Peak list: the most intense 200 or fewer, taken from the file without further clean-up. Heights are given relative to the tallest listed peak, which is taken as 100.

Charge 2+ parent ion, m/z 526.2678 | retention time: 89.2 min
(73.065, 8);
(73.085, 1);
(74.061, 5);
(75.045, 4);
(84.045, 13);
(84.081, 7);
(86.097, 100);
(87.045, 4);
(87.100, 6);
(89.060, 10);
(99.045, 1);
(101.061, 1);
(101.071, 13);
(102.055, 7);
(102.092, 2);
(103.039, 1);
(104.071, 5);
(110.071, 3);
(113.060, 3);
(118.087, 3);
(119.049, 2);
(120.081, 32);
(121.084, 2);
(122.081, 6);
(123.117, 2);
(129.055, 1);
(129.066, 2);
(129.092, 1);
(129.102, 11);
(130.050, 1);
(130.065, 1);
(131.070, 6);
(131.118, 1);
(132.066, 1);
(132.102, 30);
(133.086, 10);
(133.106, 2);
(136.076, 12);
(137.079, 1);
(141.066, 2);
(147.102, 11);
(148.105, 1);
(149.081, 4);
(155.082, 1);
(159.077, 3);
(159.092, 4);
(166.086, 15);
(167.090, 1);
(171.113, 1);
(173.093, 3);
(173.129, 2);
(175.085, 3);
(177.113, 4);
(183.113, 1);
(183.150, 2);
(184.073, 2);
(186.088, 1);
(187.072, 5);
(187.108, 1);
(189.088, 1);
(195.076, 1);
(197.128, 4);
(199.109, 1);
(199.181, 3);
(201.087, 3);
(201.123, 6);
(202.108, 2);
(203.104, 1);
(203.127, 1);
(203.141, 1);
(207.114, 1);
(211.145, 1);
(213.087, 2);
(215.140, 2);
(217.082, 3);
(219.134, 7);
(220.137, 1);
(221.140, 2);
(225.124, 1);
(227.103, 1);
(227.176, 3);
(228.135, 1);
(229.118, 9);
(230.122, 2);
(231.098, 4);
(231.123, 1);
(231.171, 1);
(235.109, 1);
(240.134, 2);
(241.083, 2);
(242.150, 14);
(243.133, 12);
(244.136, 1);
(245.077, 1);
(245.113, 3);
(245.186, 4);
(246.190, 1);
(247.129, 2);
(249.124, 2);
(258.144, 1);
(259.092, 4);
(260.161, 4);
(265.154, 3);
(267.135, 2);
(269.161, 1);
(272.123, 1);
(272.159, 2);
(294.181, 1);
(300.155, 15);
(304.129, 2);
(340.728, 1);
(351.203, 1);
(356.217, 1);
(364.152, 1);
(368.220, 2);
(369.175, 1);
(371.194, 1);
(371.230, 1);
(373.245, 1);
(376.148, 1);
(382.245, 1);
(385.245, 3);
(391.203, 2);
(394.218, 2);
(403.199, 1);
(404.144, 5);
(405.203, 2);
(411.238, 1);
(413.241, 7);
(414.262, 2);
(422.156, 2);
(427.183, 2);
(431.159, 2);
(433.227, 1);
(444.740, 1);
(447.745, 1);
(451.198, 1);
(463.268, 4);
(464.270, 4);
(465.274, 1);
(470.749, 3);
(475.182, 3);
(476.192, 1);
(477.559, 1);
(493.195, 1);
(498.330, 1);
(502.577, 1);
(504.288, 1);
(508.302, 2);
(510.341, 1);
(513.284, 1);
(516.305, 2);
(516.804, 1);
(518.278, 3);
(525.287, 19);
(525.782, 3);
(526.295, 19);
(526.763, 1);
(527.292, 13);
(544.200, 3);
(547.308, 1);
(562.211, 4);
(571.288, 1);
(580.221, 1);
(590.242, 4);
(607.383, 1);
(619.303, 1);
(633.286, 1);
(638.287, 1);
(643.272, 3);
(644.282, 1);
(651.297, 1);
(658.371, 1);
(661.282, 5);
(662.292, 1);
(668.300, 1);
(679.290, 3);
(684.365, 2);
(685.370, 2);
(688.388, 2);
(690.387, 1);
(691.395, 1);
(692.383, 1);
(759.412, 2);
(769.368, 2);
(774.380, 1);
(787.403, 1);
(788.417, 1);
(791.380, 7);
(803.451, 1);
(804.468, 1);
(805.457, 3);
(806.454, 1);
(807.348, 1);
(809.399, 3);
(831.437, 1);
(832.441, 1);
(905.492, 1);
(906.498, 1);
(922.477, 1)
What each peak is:
ion	m/z
imm L/I	86.097
y1+	132.102
y2-H2O+	242.150
imm Q	101.071
imm E-H2O	84.045
imm Y	136.076
y2-NH3+	243.133
a1+	102.055
imm L/I M+1	87.100
b6-H2O+	661.282
b3-H2O+	404.144
y2+	260.161
b5-H2O+	562.211
b2+	259.092
a2+	231.098
b4-H2O+	475.182
b6+	679.290
y1+ M+1	133.106
b2-H2O+	241.083
b3+	422.156
internal-ASV-H2O	240.134
y3-NH3+	356.217
y2-NH3+ M+1	244.136
internal-ASV	258.144
b5+	580.221
b4+	493.195
imm Y M+1	137.079
y3+	373.245
internal-ASVL	371.230
internal-EYA	364.152
a6+	651.297
Peptide candidates:
1. EEYASVLQL	near certain
Precursor error: -2.2 ppm
Intensity explained: 35%
Bond coverage: 7 of 8
Species: Homo sapiens
Observed mass: 1050.521 Da
Order not shown by the fragments: none

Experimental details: Sample species: Homo sapiens. The sample: strain: HMy2.C1R transfected with HLA-B*40:02; material: B lymphoblastoid cells; extract: HLA class I-bound peptides (W6/32 immunoaffinity, acid elution). The peptides were not produced by a protease digestion step. Note that the data were acquired on Q Exactive with HCD fragmentation.